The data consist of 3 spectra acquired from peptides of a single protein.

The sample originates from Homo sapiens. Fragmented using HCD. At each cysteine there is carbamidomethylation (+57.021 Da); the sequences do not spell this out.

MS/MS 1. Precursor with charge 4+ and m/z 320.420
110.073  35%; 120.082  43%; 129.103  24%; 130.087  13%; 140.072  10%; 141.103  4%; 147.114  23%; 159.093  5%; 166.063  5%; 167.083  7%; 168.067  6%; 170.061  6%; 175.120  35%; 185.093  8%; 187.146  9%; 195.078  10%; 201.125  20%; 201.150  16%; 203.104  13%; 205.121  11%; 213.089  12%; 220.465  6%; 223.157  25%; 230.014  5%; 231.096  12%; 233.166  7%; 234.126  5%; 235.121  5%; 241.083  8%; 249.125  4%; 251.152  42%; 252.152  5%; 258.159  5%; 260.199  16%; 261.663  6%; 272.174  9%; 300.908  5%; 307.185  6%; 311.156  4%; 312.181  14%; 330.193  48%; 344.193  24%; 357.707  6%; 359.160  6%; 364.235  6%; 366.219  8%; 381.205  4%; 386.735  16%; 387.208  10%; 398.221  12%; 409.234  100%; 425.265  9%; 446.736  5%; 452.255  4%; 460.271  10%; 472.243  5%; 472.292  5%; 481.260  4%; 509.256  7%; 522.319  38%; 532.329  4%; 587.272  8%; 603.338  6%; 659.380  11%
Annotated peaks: 175.12 y1 +R, 312.18 y2 +H, 409.23 y3 +P, 205.12 y3++, 522.32 y4 +L, 261.66 y4++, 659.38 y5 +H, 330.19 y5++, 220.47 y5+++, 386.74 y6++ +L, 258.16 y6+++, 460.27 y7++ +F, 307.19 y7+++, 231.10 b2 +TE, 213.09 b2-H2O, 203.10 a2, 223.16 internal LH-CO, 235.12 internal PH, 251.15 internal LH, 364.24 internal LHL, 398.22 internal FLH, 110.07 immonium H, 120.08 immonium F
Potential peptides:
1) TEEFLHLPHR, probability 0.90

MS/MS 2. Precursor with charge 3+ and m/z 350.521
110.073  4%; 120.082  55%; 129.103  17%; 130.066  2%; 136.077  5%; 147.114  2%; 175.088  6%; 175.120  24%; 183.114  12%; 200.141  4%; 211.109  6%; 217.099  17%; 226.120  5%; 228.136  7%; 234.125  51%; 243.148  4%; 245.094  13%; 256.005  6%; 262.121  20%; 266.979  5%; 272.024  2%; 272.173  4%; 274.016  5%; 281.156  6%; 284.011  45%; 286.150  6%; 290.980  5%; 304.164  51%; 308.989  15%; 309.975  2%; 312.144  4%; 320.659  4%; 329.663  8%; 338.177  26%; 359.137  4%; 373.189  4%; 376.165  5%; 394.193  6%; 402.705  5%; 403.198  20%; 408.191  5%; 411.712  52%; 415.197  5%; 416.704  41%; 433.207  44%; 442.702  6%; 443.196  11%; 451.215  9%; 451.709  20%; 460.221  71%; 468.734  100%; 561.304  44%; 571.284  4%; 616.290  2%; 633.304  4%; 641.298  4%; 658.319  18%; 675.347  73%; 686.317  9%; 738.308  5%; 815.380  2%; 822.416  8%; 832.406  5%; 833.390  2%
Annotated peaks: 175.12 y1 +R, 304.16 y2 +E, 433.21 y3 +E, 561.30 y4 +K, 281.16 y4++, 675.35 y5 +N, 338.18 y5++, 822.42 y6 +F, 411.71 y6++, 468.73 y7++ +N, 228.14 b2 +IN, 286.15 y2-H2O, 415.20 y3-H2O, 658.32 y5-NH3, 329.66 y5-NH3++, 402.71 y6-H2O++, 403.20 y6-NH3++, 460.22 y7-NH3++, 211.11 b2-NH3, 200.14 a2, 234.13 internal NF-CO, 243.15 internal NK, 262.12 internal NF, 376.17 internal NFN, 120.08 immonium F
Potential peptides:
1) INFNKEER, probability 0.99

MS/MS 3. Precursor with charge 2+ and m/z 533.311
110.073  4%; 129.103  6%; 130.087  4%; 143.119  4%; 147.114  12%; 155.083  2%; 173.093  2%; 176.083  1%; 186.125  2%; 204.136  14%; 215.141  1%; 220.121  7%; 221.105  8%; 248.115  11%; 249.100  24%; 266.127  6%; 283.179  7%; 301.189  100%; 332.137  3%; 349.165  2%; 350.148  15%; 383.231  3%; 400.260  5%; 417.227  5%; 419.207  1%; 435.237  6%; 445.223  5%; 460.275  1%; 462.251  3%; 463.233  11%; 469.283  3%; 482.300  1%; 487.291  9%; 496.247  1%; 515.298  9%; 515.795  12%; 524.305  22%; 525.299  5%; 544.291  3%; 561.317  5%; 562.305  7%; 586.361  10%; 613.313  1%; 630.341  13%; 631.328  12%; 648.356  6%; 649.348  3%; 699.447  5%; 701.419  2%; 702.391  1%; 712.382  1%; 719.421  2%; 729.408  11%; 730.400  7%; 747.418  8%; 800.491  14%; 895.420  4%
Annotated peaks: 147.11 y1 +K, 204.14 y2 +G, 301.19 y3 +P, 400.26 y4 +V, 487.29 y5 +S, 586.36 y6 +V, 699.45 y7 +L, 800.49 y8 +T, 469.28 y9++ +H, 266.13 b2 +QH, 129.10 y1-H2O, 130.09 y1-NH3, 186.13 y2-H2O, 283.18 y3-H2O, 383.23 y4-NH3, 460.28 y9-H2O++, 248.12 b2-H2O, 249.10 b2-NH3, 349.17 b3-H2O, 350.15 b3-NH3, 462.25 b4-H2O, 463.23 b4-NH3, 561.32 b5-H2O, 562.31 b5-NH3, 648.36 b6-H2O, 747.42 b7-H2O, 524.31 precursor-H2O++, 155.08 internal PG, 215.14 internal TL, 110.07 immonium H
Potential peptides:
1) QHTLVSVPGK, probability 0.99

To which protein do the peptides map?
Kelch repeat and BTB domain-containing protein 4 (KBTBD4, Q9NVX7).

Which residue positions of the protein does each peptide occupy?
TEEFLHLPHR (196-205), INFNKEER (229-236), QHTLVSVPGK (336-345).

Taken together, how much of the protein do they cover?
The peptides cover 28 of the 534 residues, i.e. 5%.